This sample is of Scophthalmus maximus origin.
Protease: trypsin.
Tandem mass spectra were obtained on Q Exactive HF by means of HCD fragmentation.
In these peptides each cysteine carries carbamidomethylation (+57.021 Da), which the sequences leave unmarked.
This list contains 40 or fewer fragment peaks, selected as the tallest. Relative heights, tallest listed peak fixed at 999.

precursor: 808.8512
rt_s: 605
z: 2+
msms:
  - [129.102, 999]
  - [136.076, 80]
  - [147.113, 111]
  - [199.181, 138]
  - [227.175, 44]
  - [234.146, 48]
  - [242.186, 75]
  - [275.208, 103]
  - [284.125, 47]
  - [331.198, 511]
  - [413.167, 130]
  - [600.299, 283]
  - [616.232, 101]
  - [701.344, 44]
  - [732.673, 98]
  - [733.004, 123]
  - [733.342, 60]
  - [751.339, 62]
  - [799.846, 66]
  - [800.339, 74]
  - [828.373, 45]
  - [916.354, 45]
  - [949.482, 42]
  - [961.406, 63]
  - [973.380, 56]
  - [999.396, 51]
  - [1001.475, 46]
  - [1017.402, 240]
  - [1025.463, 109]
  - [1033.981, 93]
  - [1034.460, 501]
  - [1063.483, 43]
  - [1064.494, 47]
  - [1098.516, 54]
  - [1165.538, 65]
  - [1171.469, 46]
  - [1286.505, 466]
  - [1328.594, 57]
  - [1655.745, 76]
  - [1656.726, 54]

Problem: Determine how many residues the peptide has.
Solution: Residue count: 14.

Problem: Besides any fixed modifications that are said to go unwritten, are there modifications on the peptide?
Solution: No, there is none to report.

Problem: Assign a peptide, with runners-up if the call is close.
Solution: DRDNDNWTPGDPSK (prob. 0.99)

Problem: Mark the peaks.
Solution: 129.102 y1-H2O, 147.113 y1, 234.146 y2, 331.198 y3, 600.299 y6, 616.232 b5, 701.344 y7, 751.339 y13²⁺, 799.846 parent-H2O²⁺, 800.339 parent-NH3²⁺, 916.354 b7, 999.396 b8-H2O, 1001.475 y9, 1017.402 b8, 1171.469 b10, 1286.505 b11

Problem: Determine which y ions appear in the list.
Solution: y1, y2, y3, y6, y7, y9 and y13.

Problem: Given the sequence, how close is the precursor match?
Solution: The calculated m/z is 808.8504, so the error is +1.0 ppm.

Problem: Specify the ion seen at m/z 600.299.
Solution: m/z 600.299 is labelled y6, which refers to the last 6 residues (PGDPSK), charge 1+.

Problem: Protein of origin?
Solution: Fibrinogen beta chain (F2P81_018044, A0A6A4S8Q9), residues 432 to 445; number of other genes with the same peptide: 2.